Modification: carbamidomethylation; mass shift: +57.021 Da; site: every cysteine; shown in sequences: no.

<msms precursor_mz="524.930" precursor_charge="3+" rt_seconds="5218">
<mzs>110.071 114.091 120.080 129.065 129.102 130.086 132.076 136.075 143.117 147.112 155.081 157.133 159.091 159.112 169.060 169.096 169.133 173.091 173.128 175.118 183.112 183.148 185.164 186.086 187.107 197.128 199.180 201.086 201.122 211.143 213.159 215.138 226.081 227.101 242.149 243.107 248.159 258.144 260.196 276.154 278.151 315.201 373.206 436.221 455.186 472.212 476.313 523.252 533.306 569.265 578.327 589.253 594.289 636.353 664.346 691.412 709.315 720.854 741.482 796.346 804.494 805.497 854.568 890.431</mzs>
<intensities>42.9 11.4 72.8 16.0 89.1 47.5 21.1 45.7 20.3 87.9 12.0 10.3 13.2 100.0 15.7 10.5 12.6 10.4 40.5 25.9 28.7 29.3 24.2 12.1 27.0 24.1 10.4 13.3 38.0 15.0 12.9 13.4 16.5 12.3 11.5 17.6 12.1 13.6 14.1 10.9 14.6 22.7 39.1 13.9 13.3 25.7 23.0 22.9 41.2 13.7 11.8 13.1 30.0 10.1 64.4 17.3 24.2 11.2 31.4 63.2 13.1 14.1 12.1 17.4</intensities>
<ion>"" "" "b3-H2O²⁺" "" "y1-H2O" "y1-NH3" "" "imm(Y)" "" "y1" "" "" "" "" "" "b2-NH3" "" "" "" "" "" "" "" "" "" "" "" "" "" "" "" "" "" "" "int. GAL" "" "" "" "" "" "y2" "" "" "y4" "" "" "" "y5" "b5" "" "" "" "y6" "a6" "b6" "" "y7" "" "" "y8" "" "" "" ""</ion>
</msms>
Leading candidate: KGALYMISDASGTMK
Confidence: almost certain, 99%
Other possibilities: nothing close
Mods: none; Formula: C67H113N17O22S2; Theoretical neutral mass: 1571.7688 Da; Explained intensity: 40%; Backbone bonds with an ion: 9 of 14; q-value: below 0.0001; From protein: Scinderin like b (scinlb, A0A671XT38); Neutral mass: 1571.768 Da

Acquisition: Sample organism: Sparus aurata. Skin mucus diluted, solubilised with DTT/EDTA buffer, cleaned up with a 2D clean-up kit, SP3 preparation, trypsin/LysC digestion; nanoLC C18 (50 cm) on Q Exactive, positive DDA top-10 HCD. Experimental condition: material: skin mucus; treatment: hypoxia. The sample was digested using trypsin. The peptides were measured on Q Exactive.